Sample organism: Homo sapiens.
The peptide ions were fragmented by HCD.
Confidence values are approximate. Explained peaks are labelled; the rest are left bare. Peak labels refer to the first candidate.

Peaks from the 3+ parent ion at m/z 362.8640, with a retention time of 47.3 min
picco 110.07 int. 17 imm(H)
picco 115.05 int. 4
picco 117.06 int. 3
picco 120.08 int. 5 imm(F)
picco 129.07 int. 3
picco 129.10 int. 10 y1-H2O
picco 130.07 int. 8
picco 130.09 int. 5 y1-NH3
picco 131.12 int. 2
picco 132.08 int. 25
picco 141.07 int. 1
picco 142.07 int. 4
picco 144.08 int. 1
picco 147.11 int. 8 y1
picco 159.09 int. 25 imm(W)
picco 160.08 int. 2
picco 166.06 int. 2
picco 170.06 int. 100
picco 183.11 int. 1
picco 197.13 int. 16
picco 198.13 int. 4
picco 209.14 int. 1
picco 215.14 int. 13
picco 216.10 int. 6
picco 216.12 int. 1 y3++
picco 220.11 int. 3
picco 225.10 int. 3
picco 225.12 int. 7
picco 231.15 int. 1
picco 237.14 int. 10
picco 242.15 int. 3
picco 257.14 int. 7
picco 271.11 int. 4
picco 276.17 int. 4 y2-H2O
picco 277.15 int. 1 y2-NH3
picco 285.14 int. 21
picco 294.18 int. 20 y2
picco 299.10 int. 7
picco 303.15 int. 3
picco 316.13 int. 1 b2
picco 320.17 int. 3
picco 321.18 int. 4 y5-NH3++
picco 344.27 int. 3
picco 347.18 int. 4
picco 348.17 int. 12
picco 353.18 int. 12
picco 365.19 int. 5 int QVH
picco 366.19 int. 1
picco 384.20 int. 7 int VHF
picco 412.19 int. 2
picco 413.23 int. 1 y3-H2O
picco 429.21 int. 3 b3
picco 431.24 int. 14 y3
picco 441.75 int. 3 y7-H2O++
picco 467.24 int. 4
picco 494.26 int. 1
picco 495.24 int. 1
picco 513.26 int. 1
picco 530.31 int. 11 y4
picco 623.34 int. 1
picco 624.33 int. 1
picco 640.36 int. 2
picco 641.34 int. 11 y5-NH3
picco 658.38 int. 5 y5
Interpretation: WELQVHFK (confident, 99%)
Mods: none; Monoisotopic mass: 1085.5658 Da; Error: +4.0 ppm; Cleavages seen: 6 of 7; Species: Homo sapiens; Measured neutral mass: 1085.570 Da; Order not shown by the fragments: W1-E2